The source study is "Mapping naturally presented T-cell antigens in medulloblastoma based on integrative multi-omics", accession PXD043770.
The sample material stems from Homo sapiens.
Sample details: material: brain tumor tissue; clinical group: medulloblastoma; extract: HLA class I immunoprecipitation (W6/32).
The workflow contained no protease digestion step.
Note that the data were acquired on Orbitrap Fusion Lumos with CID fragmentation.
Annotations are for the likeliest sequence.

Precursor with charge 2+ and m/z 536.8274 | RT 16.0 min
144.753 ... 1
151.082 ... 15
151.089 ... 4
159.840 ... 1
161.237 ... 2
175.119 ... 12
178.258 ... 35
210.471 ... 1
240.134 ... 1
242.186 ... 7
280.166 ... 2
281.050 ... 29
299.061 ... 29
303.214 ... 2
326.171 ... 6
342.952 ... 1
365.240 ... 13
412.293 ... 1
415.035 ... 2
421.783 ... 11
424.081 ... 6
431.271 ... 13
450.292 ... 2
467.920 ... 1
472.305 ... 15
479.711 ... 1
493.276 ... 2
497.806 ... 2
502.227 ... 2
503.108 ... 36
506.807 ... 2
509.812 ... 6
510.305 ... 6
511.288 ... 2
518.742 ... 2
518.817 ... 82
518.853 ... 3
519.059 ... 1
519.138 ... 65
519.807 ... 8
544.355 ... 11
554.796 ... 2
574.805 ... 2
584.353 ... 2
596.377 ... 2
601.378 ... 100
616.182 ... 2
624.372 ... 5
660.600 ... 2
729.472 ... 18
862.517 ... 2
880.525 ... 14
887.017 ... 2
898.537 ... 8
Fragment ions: y1+ +R (175.119), y2+ +K (303.214), y3+ +Q (431.271), y4+ +I (544.355), y5+ +G (601.378), y6+ +K (729.472), y6++ (365.240), y7++ +I (421.783), y8++ +T (472.305), b8+ (898.537), y5-NH3+ (584.353), b3-H2O+ (326.171), b5-H2O+ (511.288), b6-H2O+ (624.372), b8-H2O+ (880.525), int IKGI (412.293)
Rank 1: ETIKGIQKR - 99%
PTMs: none
Elemental formula: C46H85N15O14
Calculated mass: 1071.6400 Da
Error: +0.2 ppm
Explained intensity: 39%
Order not fixed by the main ion series: none